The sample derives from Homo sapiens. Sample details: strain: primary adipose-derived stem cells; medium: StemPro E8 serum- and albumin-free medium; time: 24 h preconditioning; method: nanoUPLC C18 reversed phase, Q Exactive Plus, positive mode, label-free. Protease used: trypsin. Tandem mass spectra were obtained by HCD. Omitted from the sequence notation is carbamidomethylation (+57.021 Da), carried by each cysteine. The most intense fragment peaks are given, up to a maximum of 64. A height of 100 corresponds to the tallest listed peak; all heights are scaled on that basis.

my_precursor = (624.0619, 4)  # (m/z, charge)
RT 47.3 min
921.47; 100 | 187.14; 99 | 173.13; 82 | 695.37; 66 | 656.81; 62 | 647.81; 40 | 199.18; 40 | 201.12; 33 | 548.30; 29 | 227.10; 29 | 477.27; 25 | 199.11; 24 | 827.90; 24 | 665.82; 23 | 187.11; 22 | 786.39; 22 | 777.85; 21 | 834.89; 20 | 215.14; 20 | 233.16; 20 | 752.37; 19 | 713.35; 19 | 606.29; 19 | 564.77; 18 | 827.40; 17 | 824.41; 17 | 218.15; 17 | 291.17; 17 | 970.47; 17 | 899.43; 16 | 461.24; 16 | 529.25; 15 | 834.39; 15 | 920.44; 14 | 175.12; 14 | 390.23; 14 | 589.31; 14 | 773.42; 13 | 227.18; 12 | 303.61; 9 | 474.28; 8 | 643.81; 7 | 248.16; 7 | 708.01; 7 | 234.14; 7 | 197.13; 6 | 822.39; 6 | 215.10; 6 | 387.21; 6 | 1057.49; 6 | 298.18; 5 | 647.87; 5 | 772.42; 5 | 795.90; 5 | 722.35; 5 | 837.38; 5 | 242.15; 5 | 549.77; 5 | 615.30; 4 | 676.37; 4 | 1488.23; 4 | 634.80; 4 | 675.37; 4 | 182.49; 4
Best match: DVFHNHGIHATTIQPEFASVGSK via the M+1 peak
Probability: 0.90
Close rivals: none close
PTMs: none | Elemental formula: C111H166N32O34 | Share of listed intensity explained: 58% | Cleavages seen: 15 of 22 | From protein: Proton-coupled zinc antiporter SLC30A1 (SLC30A1, Q9Y6M5) | Location: 405-427 | Precursor neutral mass: 2492.218 Da (M+1 peak)
What each peak is: a2 187.11 | internal TI-CO 187.14 | internal TI-H2O 197.13 | internal PE-CO 199.11 | b2 215.10 | internal TI 215.14 | internal PE 227.10 | y2 234.14 | internal IQ 242.15 | y3 291.17 | y4 390.23 | y9++ 461.24 | y5 477.27 | b9++ 529.25 | y6 548.30 | b10++ 564.77 | b11-H2O++ 606.29 | b11++ 615.30 | b12-H2O++ 656.81 | b12++ 665.82 | y7 695.37 | b13-H2O++ 713.35 | b13++ 722.35 | b14++ 786.39 | y8 824.41 | b16++ 899.43 | b8 920.44 | y9 921.47 | b9 1057.49